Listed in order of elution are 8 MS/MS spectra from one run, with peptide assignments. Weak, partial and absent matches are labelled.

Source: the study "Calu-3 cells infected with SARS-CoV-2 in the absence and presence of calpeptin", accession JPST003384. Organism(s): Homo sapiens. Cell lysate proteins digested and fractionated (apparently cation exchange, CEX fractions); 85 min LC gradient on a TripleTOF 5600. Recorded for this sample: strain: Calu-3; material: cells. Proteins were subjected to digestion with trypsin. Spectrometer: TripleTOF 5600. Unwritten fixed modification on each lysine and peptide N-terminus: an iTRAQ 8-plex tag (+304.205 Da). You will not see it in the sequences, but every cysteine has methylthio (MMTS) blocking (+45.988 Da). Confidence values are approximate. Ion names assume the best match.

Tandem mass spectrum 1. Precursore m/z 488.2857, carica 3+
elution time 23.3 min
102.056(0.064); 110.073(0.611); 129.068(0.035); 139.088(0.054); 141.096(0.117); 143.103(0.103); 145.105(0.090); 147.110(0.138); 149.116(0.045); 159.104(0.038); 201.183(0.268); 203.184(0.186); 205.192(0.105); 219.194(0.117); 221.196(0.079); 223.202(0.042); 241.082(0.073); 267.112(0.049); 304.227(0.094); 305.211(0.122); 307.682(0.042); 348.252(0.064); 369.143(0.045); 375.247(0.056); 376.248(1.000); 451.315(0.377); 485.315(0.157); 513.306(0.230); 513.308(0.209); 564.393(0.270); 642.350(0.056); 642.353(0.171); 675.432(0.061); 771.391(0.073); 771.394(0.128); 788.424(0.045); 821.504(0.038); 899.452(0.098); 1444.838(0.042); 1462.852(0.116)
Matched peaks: 451.315 y_1 | 821.504 y_4 | 376.248 b_1 | 513.308 b_2 | 642.350 b_3 | 771.394 b_4 | 899.452 b_5 | 675.432 y_3-NH3 | 348.252 a_1 | 485.315 a_2 | 1462.852 precursor | 102.056 immonium E | 110.073 immonium H | 305.211 cleaved tag
Best match: AHEEQLK
Confidence in the match: very high

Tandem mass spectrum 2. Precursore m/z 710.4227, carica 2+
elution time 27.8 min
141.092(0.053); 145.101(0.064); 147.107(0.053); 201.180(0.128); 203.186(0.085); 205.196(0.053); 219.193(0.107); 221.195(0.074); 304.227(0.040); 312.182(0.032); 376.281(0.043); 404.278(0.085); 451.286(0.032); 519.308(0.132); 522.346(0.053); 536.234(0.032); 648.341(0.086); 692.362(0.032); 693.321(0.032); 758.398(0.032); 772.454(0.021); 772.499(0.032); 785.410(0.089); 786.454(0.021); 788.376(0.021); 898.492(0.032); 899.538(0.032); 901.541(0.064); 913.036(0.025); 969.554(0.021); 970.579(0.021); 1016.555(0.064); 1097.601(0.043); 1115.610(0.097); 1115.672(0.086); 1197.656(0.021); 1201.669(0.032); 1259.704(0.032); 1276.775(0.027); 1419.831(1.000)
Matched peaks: 522.346 y_2 | 772.499 y_4 | 901.541 y_5 | 1016.555 y_6 | 404.278 b_1 | 519.308 b_2 | 648.341 b_3 | 785.410 b_4 | 898.492 b_5 | 376.281 a_1 | 1419.831 precursor
Best match: VDEHLAK
Confidence in the match: very high

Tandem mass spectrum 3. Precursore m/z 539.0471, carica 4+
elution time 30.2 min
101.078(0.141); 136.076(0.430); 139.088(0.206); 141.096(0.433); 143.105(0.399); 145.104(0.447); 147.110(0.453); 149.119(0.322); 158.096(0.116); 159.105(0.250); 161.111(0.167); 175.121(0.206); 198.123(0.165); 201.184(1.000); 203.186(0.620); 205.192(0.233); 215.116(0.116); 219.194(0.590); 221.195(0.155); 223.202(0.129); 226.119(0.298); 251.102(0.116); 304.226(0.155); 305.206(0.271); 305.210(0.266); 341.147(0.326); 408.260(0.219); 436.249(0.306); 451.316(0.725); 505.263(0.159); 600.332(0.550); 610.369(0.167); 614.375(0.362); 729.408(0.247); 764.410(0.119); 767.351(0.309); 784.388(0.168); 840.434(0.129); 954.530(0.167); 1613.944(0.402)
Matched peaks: 451.316 y_1 | 614.375 y_2 | 729.408 y_3 | 954.530 y_5 | 436.249 b_1 | 767.351 b_4 | 600.332 b_5^2 | 840.434 y_4-NH3 | 408.260 a_1 | 764.410 int(SEDK) | 136.076 immonium Y | 305.210 cleaved tag
Best match: MSEDKPQDYK
Confidence in the match: very high

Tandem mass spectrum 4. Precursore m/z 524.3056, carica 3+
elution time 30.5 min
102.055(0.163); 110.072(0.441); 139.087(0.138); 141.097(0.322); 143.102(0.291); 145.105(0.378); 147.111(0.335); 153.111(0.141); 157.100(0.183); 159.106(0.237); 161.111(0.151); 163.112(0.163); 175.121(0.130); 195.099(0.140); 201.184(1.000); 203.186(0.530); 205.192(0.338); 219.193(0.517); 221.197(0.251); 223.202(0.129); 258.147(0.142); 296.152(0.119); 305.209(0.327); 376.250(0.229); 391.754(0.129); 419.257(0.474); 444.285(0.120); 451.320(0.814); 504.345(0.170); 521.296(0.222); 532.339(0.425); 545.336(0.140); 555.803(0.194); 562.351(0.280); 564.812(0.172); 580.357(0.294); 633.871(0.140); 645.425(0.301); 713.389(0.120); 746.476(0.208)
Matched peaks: 451.320 y_1 | 555.803 y_7^2 | 562.351 b_2 | 746.476 b_4 | 545.336 b_2-NH3
Best match: RTIAPCQK
Confidence in the match: high

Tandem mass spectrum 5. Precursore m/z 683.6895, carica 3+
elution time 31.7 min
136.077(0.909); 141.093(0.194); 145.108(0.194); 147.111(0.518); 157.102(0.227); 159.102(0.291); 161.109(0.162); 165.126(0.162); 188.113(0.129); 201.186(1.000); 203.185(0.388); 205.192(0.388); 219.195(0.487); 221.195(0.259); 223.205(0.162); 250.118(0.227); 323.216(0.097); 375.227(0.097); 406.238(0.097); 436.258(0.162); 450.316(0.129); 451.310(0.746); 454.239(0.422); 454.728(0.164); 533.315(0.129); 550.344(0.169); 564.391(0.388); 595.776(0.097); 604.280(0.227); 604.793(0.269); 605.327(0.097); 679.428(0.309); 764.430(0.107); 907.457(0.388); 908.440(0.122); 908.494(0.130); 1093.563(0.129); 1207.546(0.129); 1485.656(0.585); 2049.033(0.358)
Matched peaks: 451.310 y_1 | 564.391 y_2 | 679.428 y_3 | 436.258 b_1 | 907.457 b_5 | 454.239 b_5^2 | 1207.546 b_8 | 604.280 b_8^2 | 1485.656 b_10 | 595.776 b_8-NH3^2 | 2049.033 precursor | 136.077 immonium Y
Best match: MRAEDGENYDIK
Confidence in the match: very high

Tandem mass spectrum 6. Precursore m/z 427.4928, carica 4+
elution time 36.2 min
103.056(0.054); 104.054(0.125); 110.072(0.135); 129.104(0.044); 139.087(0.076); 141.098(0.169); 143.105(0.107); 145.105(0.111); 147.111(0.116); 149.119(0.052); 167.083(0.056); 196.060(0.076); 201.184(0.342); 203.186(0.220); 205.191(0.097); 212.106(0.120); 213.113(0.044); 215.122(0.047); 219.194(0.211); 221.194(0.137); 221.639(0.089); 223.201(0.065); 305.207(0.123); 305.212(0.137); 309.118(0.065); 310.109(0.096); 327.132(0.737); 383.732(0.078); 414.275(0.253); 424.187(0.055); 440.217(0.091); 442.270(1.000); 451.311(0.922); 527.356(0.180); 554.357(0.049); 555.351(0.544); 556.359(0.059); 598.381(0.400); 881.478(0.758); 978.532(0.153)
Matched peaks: 451.311 y_1 | 598.381 y_2 | 442.270 b_1 | 221.639 b_1^2 | 555.351 b_2 | 383.732 b_4^2 | 881.478 b_5 | 978.532 b_6 | 414.275 a_1 | 527.356 a_2 | 327.132 int(PND) | 104.054 immonium M | 110.072 immonium H | 305.212 cleaved tag | 556.359 b_2+i
Best match: HLPNDPMFK
Confidence in the match: very high

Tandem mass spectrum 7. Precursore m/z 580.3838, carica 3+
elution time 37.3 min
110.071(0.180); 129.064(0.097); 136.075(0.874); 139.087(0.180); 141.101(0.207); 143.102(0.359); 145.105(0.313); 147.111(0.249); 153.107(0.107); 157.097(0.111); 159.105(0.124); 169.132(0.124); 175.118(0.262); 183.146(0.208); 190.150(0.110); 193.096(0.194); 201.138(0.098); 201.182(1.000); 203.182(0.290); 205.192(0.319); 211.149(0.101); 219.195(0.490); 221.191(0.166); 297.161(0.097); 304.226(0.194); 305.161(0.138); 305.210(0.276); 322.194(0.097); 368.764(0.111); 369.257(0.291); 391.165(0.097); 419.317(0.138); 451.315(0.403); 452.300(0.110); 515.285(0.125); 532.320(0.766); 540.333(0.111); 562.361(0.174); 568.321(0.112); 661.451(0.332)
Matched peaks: 451.315 y_1 | 661.451 y_3 | 369.257 b_1^2 | 305.210 cleaved tag
Best match: KMPLPLK
Confidence in the match: moderate

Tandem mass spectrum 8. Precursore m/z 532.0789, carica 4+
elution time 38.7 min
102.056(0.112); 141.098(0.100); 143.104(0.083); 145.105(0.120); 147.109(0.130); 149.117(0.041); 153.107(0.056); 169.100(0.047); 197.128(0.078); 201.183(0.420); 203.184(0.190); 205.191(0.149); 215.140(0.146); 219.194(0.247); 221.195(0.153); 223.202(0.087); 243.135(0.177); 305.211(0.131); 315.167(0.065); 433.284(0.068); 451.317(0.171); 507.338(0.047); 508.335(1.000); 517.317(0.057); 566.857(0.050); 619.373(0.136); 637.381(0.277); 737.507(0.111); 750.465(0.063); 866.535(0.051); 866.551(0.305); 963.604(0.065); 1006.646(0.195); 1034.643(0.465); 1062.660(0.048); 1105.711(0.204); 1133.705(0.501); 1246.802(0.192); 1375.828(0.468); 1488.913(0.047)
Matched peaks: 451.317 y_1 | 508.335 y_2 | 637.381 y_3 | 750.465 y_4 | 737.507 b_1 | 866.551 b_2 | 963.604 b_3 | 1034.643 b_4 | 1133.705 b_5 | 1246.802 b_6 | 1375.828 b_7 | 1488.913 b_8 | 619.373 y_3-H2O | 1006.646 a_4 | 1105.711 a_5 | 215.140 int(LE-CO) | 243.135 int(LE) | 305.211 cleaved tag
Best match: KEPAVLELEGK
Confidence in the match: very high